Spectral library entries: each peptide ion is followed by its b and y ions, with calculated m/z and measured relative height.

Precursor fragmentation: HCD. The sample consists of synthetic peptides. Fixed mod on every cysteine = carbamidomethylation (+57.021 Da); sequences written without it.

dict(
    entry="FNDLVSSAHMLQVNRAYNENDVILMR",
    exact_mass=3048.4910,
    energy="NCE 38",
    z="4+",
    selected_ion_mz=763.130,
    peaks=[
    (175.119,0.67,"y1"),
    (262.119,0.58,"b2"),
    (306.159,0.14,"y2"),
    (377.146,1.00,"b3"),
    (419.243,0.26,"y3"),
    (490.230,0.06,"b4"),
    (532.328,0.31,"y4"),
    (589.298,0.03,"b5"),
    (631.396,0.70,"y5"),
    (669.330,0.02,"y11 2+"),
    (739.374,0.17,"y18 3+"),
    (746.423,0.10,"y6"),
    (747.380,0.08,"y12 2+"),
    (792.063,0.04,"y20 3+"),
    (804.402,0.17,"y13 2+"),
    (821.074,0.17,"y21 3+"),
    (853.936,0.20,"y14 2+"),
    (854.097,0.05,"y22 3+"),
    (860.466,0.15,"y7"),
    (917.965,0.43,"y15 2+"),
    (974.507,0.83,"y16 2+"),
    (989.508,0.10,"y8"),
    (1040.027,0.80,"y17 2+"),
    (1103.551,0.12,"y9"),
    (1108.557,0.39,"y18 2+"),
    (1144.075,0.14,"y19 2+"),
    (1187.591,0.15,"y20 2+"),
    (1231.107,0.49,"y21 2+"),
    (1266.615,0.11,"y10"),
    (1280.642,0.14,"y22 2+"),
    (1337.652,0.15,"y11")
]
)

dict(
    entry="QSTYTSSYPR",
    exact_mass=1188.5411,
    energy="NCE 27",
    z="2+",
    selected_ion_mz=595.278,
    peaks=[
    (175.119,0.03,"y1"),
    (216.098,0.20,"b2"),
    (272.172,0.24,"y2"),
    (317.146,0.06,"b3"),
    (355.677,0.01,"y6 2+"),
    (435.235,0.12,"y3"),
    (437.209,0.03,"y7 2+"),
    (480.209,0.01,"b4"),
    (522.267,0.25,"y4"),
    (581.257,0.01,"b5"),
    (609.299,0.81,"y5"),
    (710.347,1.00,"y6"),
    (873.410,0.40,"y7"),
    (974.458,0.55,"y8"),
    (1061.490,0.17,"y9")
]
)

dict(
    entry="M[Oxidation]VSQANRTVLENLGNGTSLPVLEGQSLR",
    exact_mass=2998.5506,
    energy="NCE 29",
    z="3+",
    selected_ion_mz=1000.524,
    peaks=[
    (175.119,0.06,"y1"),
    (247.111,0.06,"b2"),
    (334.143,0.02,"b3"),
    (499.785,0.08,"y9 2+"),
    (502.253,0.04,"b9 2+"),
    (560.315,0.10,"y5"),
    (623.316,0.04,"b11 2+"),
    (680.338,0.09,"b12 2+"),
    (689.358,0.08,"y6"),
    (736.880,0.06,"b13 2+"),
    (802.442,0.08,"y7"),
    (850.923,0.03,"b16 2+"),
    (904.431,0.03,"b8"),
    (944.963,0.03,"b18 2+"),
    (998.563,0.58,"y9"),
    (1001.505,1.00,"b19 2+"),
    (1003.499,0.09,"b9"),
    (1111.647,0.04,"y10"),
    (1116.583,0.07,"b10"),
    (1198.679,0.08,"y11"),
    (1245.626,0.06,"b11"),
    (1299.727,0.04,"y12"),
    (1356.748,0.04,"y13"),
    (1359.669,0.05,"b12"),
    (1472.753,0.08,"b13"),
    (1529.774,0.10,"b14")
]
)

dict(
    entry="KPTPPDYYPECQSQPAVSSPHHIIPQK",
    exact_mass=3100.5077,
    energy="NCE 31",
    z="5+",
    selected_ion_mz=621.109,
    peaks=[
    (147.113,0.09,"y1"),
    (226.155,0.08,"b2"),
    (261.158,0.01,"b5 2+"),
    (275.171,0.05,"y2"),
    (318.671,0.01,"b6 2+"),
    (327.203,0.05,"b3"),
    (368.229,0.05,"y6 2+"),
    (372.224,1.00,"y3"),
    (400.203,0.03,"b7 2+"),
    (424.255,0.02,"b4"),
    (436.759,0.03,"y7 2+"),
    (470.933,0.34,"y13 3+"),
    (481.735,0.09,"b8 2+"),
    (528.801,0.04,"y9 2+"),
    (530.261,0.02,"b9 2+"),
    (572.317,0.19,"y10 2+"),
    (594.782,0.03,"b10 2+"),
    (598.392,0.04,"y5"),
    (621.851,0.36,"y11 2+"),
    (636.335,0.30,"b6"),
    (638.660,0.03,"y17 3+"),
    (657.370,0.13,"y12 2+"),
    (674.798,0.03,"b11 2+"),
    (705.896,0.75,"y13 2+"),
    (714.025,0.33,"y19 3+"),
    (735.451,0.06,"y6"),
    (738.827,0.02,"b12 2+"),
    (768.379,0.02,"y20 3+"),
    (769.926,0.01,"y14 2+"),
    (782.343,0.04,"b13 2+"),
    (799.398,0.86,"b7"),
    (846.372,0.02,"b14 2+"),
    (872.510,0.04,"y7"),
    (957.486,0.03,"y17 2+"),
    (962.462,0.28,"b8"),
    (969.563,0.08,"y8"),
    (1056.595,0.03,"y9"),
    (1143.627,0.07,"y10"),
    (1188.557,0.04,"b10"),
    (1242.695,0.02,"y11"),
    (1348.588,0.02,"b11"),
    (1410.785,0.02,"y13")
]
)

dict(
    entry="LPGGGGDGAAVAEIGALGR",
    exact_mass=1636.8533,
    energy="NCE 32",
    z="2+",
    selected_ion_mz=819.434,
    peaks=[
    (175.119,0.15,"y1"),
    (211.144,0.20,"b2"),
    (232.140,0.08,"y2"),
    (268.166,0.09,"b3"),
    (325.187,0.05,"b4"),
    (345.224,0.08,"y3"),
    (382.208,0.05,"b5"),
    (416.262,0.04,"y4"),
    (439.230,0.05,"b6"),
    (473.283,0.20,"y5"),
    (554.257,0.11,"b7"),
    (586.367,0.21,"y6"),
    (611.278,0.04,"b8"),
    (682.315,0.08,"b9"),
    (715.410,0.13,"y7"),
    (753.353,0.05,"b10"),
    (762.892,1.00,"y18 2+"),
    (786.447,0.54,"y8"),
    (885.515,0.30,"y9"),
    (956.552,0.36,"y10"),
    (1027.589,0.17,"y11"),
    (1052.501,0.07,"b13"),
    (1084.611,0.39,"y12"),
    (1199.638,0.10,"y13"),
    (1256.659,0.09,"y14"),
    (1313.681,0.10,"y15"),
    (1370.702,0.08,"y16"),
    (1427.724,0.30,"y17")
]
)

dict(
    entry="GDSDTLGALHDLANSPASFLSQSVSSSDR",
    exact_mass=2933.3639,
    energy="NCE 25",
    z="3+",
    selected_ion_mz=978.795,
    peaks=[
    (173.056,0.02,"b2"),
    (175.119,0.08,"y1"),
    (290.146,0.05,"y2"),
    (375.115,0.04,"b4"),
    (377.178,0.11,"y3"),
    (433.204,0.02,"y8 2+"),
    (464.210,0.22,"y4"),
    (476.162,0.05,"b5"),
    (476.720,0.02,"y9 2+"),
    (533.262,0.04,"y10 2+"),
    (551.242,0.58,"y5"),
    (589.246,0.08,"b6"),
    (598.283,0.02,"b12 2+"),
    (606.796,0.04,"y11 2+"),
    (633.802,0.02,"b13 2+"),
    (646.268,0.01,"b7"),
    (650.310,0.28,"y6"),
    (650.312,0.28,"y12 2+"),
    (690.823,0.03,"b14 2+"),
    (717.305,0.03,"b8"),
    (734.339,0.65,"b15 2+"),
    (734.357,0.65,"y14 2+"),
    (737.342,0.48,"y7"),
    (777.873,0.11,"y15 2+"),
    (782.866,0.03,"b16 2+"),
    (818.384,0.14,"b17 2+"),
    (830.389,0.03,"b9"),
    (834.895,0.03,"y16 2+"),
    (861.900,0.13,"b18 2+"),
    (865.401,0.33,"y8"),
    (870.413,0.02,"y17 2+"),
    (935.434,0.17,"b19 2+"),
    (952.433,1.00,"y9"),
    (967.448,0.07,"b10"),
    (984.469,0.04,"y19 2+"),
    (991.976,0.16,"b20 2+"),
    (1035.492,0.07,"b21 2+"),
    (1052.998,0.03,"y20 2+"),
    (1065.517,0.44,"y10"),
    (1082.475,0.04,"b11"),
    (1099.522,0.03,"b22 2+"),
    (1109.540,0.01,"y21 2+"),
    (1143.038,0.04,"b23 2+"),
    (1145.059,0.01,"y22 2+"),
    (1173.570,0.07,"y23 2+"),
    (1192.572,0.02,"b24 2+"),
    (1195.559,0.08,"b12"),
    (1212.585,0.16,"y11"),
    (1230.112,0.02,"y24 2+"),
    (1266.596,0.10,"b13"),
    (1299.618,0.17,"y12"),
    (1370.655,0.06,"y13"),
    (1380.633,0.10,"b28 2+"),
    (1380.639,0.10,"b14"),
    (1467.671,0.34,"b15"),
    (1467.707,0.34,"y14"),
    (1554.740,0.02,"y15"),
    (1635.761,0.03,"b17"),
    (1722.793,0.02,"b18")
]
)

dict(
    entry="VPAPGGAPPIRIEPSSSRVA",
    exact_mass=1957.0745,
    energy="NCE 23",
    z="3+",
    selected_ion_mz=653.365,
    peaks=[
    (197.128,0.36,"b2"),
    (268.166,0.57,"b3"),
    (352.190,0.02,"y7 2+"),
    (365.218,0.03,"b4"),
    (422.240,0.01,"b5"),
    (479.261,0.01,"b6"),
    (507.298,0.01,"b11 2+"),
    (550.298,0.05,"b7"),
    (551.304,0.02,"y10 2+"),
    (606.321,0.01,"y6"),
    (628.362,0.10,"b13 2+"),
    (647.351,0.07,"b8"),
    (656.373,0.01,"y12 2+"),
    (703.373,0.08,"y7"),
    (704.899,0.28,"y13 2+"),
    (740.418,0.02,"y14 2+"),
    (768.928,0.06,"y15 2+"),
    (797.439,0.13,"y16 2+"),
    (845.965,1.00,"y17 2+"),
    (881.484,0.44,"y18 2+"),
    (930.010,0.05,"y19 2+")
]
)

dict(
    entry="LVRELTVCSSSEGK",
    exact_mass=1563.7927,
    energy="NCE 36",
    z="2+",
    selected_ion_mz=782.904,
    peaks=[
    (147.113,0.63,"y1"),
    (204.134,1.00,"y2"),
    (333.177,0.16,"y3"),
    (420.209,0.12,"y4"),
    (507.241,0.23,"y5"),
    (573.303,0.50,"b10 2+"),
    (611.388,0.15,"b5"),
    (712.435,0.40,"b6"),
    (811.504,0.35,"b7"),
    (971.534,0.15,"b8"),
    (1232.630,0.14,"b11")
]
)

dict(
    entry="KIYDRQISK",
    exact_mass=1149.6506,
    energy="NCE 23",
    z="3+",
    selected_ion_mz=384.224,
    peaks=[
    (147.113,0.07,"y1"),
    (234.145,0.06,"y2"),
    (242.186,0.01,"b2"),
    (316.198,0.07,"y5 2+"),
    (338.692,0.01,"b5 2+"),
    (347.229,0.01,"y3"),
    (373.711,0.02,"y6 2+"),
    (402.722,0.02,"b6 2+"),
    (455.243,0.68,"y7 2+"),
    (459.264,0.04,"b7 2+"),
    (475.287,0.01,"y4"),
    (502.780,0.11,"b8 2+"),
    (511.785,1.00,"y8 2+"),
    (520.277,0.01,"b4"),
    (631.389,0.01,"y5"),
    (746.416,0.02,"y6"),
    (909.479,0.02,"y7")
]
)

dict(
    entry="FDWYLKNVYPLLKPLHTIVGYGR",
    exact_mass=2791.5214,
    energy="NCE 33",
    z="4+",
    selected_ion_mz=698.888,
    peaks=[
    (175.119,0.08,"y1"),
    (263.103,0.12,"b2"),
    (395.204,0.02,"y3"),
    (449.182,0.15,"b3"),
    (451.746,0.08,"y8 2+"),
    (452.225,0.29,"y4"),
    (484.237,0.09,"b7 2+"),
    (521.984,0.17,"y14 3+"),
    (533.771,0.05,"b8 2+"),
    (551.294,0.42,"y5"),
    (556.814,0.30,"y10 2+"),
    (576.338,0.05,"y15 3+"),
    (612.245,0.09,"b4"),
    (620.862,0.23,"y11 2+"),
    (647.375,0.03,"y17 3+"),
    (663.830,0.03,"b10 2+"),
    (664.378,0.19,"y6"),
    (677.404,0.20,"y12 2+"),
    (690.074,0.08,"y18 3+"),
    (725.329,0.10,"b5"),
    (733.946,0.10,"y13 2+"),
    (765.425,0.21,"y7"),
    (782.472,1.00,"y14 2+"),
    (844.149,0.05,"y21 3+"),
    (853.424,0.07,"b6"),
    (864.004,0.11,"y15 2+"),
    (902.484,0.12,"y8"),
    (967.467,0.25,"b7"),
    (970.559,0.06,"y17 2+"),
    (1015.568,0.06,"y9"),
    (1066.536,0.33,"b8"),
    (1112.621,0.57,"y10"),
    (1229.599,0.06,"b9"),
    (1240.716,0.03,"y11")
]
)

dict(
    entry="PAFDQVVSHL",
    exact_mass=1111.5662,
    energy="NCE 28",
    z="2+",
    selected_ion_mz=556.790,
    peaks=[
    (132.102,0.02,"y1"),
    (169.097,1.00,"b2"),
    (269.161,0.32,"y2"),
    (316.166,0.21,"b3"),
    (341.698,0.01,"y6 2+"),
    (356.193,0.42,"y3"),
    (399.211,0.01,"y7 2+"),
    (431.193,0.34,"b4"),
    (455.261,0.33,"y4"),
    (472.745,0.06,"y8 2+"),
    (491.243,0.40,"b9 2+"),
    (508.264,0.01,"y9 2+"),
    (554.330,0.22,"y5"),
    (559.251,0.15,"b5"),
    (658.320,0.18,"b6"),
    (682.388,0.19,"y6"),
    (757.388,0.12,"b7"),
    (797.415,0.37,"y7"),
    (844.420,0.12,"b8"),
    (944.484,0.81,"y8"),
    (981.479,0.02,"b9"),
    (1015.521,0.43,"y9")
]
)

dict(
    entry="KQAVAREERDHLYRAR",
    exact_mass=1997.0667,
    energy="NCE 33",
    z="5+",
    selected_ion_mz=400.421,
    peaks=[
    (110.071,0.11,"immonium H"),
    (175.119,0.16,"y1"),
    (201.632,0.01,"y3 2+"),
    (246.156,0.08,"y2"),
    (272.493,0.03,"y6 3+"),
    (283.164,0.06,"y4 2+"),
    (310.835,0.02,"y7 3+"),
    (328.198,0.02,"b3"),
    (339.706,0.09,"y5 2+"),
    (356.868,0.01,"b9 3+"),
    (362.869,0.14,"y8 3+"),
    (395.211,0.02,"b10 3+"),
    (402.257,0.01,"y3"),
    (405.883,0.82,"y9 3+"),
    (408.235,1.00,"y6 2+"),
    (440.897,0.01,"b11 3+"),
    (448.897,0.10,"y10 3+"),
    (456.749,0.03,"b8 2+"),
    (465.749,0.11,"y7 2+"),
    (524.610,0.03,"y12 3+"),
    (532.946,0.01,"b13 3+"),
    (543.799,0.01,"y8 2+"),
    (557.633,0.11,"y13 3+"),
    (565.320,0.04,"y4"),
    (581.312,0.16,"y14 3+"),
    (678.405,0.02,"y5"),
    (815.464,0.02,"y6")
]
)

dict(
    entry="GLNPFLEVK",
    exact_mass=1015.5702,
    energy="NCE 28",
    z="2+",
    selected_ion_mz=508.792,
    peaks=[
    (147.113,0.09,"y1"),
    (171.113,0.28,"b2"),
    (246.181,0.06,"y2"),
    (285.156,0.21,"b3"),
    (366.718,0.21,"y6 2+"),
    (423.740,0.35,"y7 2+"),
    (488.308,0.05,"y4"),
    (635.376,0.09,"y5"),
    (732.429,1.00,"y6"),
    (846.472,0.38,"y7")
]
)

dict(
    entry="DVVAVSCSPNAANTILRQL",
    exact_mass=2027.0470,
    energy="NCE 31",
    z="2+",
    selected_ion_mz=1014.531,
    peaks=[
    (215.103,0.28,"b2"),
    (260.160,0.02,"y2"),
    (314.171,0.62,"b3"),
    (385.208,1.00,"b4"),
    (416.262,0.20,"y3"),
    (484.277,0.23,"b5"),
    (529.346,0.20,"y4"),
    (571.309,0.09,"b6"),
    (605.849,0.06,"y11 2+"),
    (642.430,0.08,"y5"),
    (729.380,0.02,"y13 2+"),
    (743.477,0.08,"y6"),
    (772.896,0.03,"y14 2+"),
    (818.371,0.04,"b8"),
    (822.430,0.03,"y15 2+"),
    (857.520,0.14,"y7"),
    (857.949,0.03,"y16 2+"),
    (907.483,0.02,"y17 2+"),
    (915.424,0.06,"b9"),
    (928.557,0.15,"y8"),
    (948.983,0.04,"b18 2+"),
    (999.595,0.06,"y9"),
    (1100.504,0.02,"b11"),
    (1113.637,0.03,"y10"),
    (1210.690,0.51,"y11"),
    (1297.722,0.26,"y12"),
    (1457.753,0.12,"y13"),
    (1544.785,0.21,"y14"),
    (1643.853,0.03,"y15")
]
)